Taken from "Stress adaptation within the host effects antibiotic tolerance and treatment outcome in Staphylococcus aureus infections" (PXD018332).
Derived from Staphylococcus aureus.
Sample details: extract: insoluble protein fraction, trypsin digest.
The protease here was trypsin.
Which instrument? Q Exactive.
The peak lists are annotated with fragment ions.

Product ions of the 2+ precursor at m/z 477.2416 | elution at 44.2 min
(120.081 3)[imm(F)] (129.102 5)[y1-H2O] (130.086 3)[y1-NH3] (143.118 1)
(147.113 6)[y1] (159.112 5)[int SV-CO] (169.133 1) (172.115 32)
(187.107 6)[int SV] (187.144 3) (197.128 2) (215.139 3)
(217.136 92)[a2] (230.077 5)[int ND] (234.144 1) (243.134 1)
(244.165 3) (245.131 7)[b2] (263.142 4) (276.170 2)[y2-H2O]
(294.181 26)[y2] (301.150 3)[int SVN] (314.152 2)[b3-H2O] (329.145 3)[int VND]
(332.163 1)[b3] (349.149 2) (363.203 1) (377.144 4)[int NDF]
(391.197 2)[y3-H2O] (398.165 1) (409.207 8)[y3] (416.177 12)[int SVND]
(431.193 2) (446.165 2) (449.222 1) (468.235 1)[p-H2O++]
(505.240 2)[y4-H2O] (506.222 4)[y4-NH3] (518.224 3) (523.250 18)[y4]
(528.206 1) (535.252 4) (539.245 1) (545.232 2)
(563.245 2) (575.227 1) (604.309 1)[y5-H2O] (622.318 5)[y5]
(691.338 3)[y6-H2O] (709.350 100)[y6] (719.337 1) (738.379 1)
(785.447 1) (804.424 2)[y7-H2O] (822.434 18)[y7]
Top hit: MISVNDFK 0.99
Formula: C42H68N10O13S
Matched intensity: 82%
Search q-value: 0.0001
Source protein: Elongation factor P (efp, P64038)
Position in protein: 1-8
Species: Staphylococcus aureus
Neutral mass: 952.469 Da
Residues the ladder does not order: none